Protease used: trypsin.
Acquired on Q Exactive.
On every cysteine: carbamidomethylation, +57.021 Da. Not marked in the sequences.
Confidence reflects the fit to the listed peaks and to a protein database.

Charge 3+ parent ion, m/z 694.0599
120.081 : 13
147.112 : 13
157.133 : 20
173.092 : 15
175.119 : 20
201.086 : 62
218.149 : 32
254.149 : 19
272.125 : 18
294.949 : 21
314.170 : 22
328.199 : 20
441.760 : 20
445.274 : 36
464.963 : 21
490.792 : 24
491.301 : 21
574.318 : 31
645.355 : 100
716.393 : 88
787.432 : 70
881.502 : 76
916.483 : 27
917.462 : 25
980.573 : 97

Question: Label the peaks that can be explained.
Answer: y1 +K = 147.112; y2 +A = 218.149; y4 +VQ = 445.274; y5 +E = 574.318; y6 +A = 645.355; y7 +A = 716.393; y8 +A = 787.432; y9 +E = 916.483; b9 = 881.502; b10 +V = 980.573; y3-H2O = 328.199; y6-H2O²⁺ = 314.170; internal AE-CO = 173.092; internal AE = 201.086; internal AEA = 272.125

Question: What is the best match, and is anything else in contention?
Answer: TGSLQLPLAVLAEAAAEVQAK
Confidence: confident, 99%

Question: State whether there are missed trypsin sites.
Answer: Missed sites: 0.

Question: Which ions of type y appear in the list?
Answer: y1, y2, y4, y5, y6, y7, y8 and y9.